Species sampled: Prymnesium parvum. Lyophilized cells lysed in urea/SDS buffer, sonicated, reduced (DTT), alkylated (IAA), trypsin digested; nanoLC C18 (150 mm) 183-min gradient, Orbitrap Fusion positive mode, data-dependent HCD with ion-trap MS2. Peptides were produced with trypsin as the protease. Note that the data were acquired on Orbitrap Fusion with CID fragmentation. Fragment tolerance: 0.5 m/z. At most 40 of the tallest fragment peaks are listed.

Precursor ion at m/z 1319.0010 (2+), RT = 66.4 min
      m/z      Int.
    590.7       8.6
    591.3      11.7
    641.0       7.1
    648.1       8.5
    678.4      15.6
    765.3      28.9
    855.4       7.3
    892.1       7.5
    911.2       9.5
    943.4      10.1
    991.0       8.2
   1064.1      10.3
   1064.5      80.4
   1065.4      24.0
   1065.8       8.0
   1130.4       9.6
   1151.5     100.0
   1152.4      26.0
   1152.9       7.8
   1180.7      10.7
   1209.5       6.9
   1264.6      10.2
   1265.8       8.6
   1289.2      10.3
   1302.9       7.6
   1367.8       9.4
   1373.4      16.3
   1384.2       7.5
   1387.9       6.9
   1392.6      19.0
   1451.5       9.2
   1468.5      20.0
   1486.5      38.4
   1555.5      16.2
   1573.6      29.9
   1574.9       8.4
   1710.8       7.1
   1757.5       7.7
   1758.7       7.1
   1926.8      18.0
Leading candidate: FGC[Carbamidomethyl]SGSDGC[Carbamidomethyl]SDDQISPSDSSPMSTR, 90%
Formula: C101H157N31O46S3
Error: -7.1 ppm
Taxon: Prymnesium parvum
Precursor neutral mass: 2635.987 Da
Order not shown by the fragments: F1-D7, G8-C9, S10-D11, P16-S17, P21-R25
Peak annotations:
591.3	y5
678.4	y6
765.3	y7
1064.5	y10
1151.5	y11
1264.6	y12
1392.6	y13
855.4	y16++
1926.8	y18
1130.4	b11
1373.4	b13
1486.5	b14
1573.6	b15
1757.5	b17
911.2	b9-NH3
1468.5	b14-H2O
1555.5	b15-H2O
1065.4	y10 iso1
1152.4	y11 iso1
1265.8	y12 iso1
1758.7	b17 iso1